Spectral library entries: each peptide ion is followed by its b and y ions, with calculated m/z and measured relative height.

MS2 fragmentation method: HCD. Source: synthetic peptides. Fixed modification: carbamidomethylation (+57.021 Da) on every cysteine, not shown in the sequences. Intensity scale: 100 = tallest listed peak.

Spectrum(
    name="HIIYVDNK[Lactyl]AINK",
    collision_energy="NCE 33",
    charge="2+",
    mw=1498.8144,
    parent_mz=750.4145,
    moz=np.array([147.113,251.150,261.156,364.234,374.240,445.277,527.298,528.280,626.366,645.393,741.393,759.436,855.436,874.463,973.531,1055.552,1126.589,1136.595,1239.673,1249.679,1362.763]),
    rel=np.array([21,100,37,37,10,13,7,10,6,6,5,10,3,11,15,9,13,24,3,48,10]),
    assignment=["y1","b2","y2","b3","y3","y4","b4","b8++","b5","y5","b6","y6","b7","y7","y8","b8","b9","y9","b10","y10","y11"]
)

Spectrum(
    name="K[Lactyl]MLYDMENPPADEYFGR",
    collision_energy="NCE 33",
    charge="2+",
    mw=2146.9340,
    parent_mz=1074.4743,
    moz=np.array([175.119,232.140,332.164,379.209,445.248,542.272,608.311,671.315,723.338,786.342,857.379,954.432,1051.484,1165.527,1294.570,1425.610,1540.637,1703.701,1816.785]),
    rel=np.array([15,4,29,4,27,9,4,23,5,7,4,20,100,33,17,14,12,10,5]),
    assignment=["y1","y2","b2","y3","b3","y4","b4","y5","b5","y6","y7","y8","y9","y10","y11","y12","y13","y14","y15"]
)

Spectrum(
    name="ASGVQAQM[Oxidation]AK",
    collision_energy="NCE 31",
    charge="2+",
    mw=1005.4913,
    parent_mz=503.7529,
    moz=np.array([147.113,159.076,216.098,218.150,315.166,346.673,365.185,396.208,443.225,468.234,493.244,564.281,642.321,692.340,791.408,848.429,935.461]),
    rel=np.array([24,66,40,18,19,16,37,3,3,2,38,79,4,100,2,27,3]),
    assignment=["y1","b2","b3","y2","b4","y6++","y3","y7++","b5","y9++","y4","y5","b7","y6","y7","y8","y9"]
)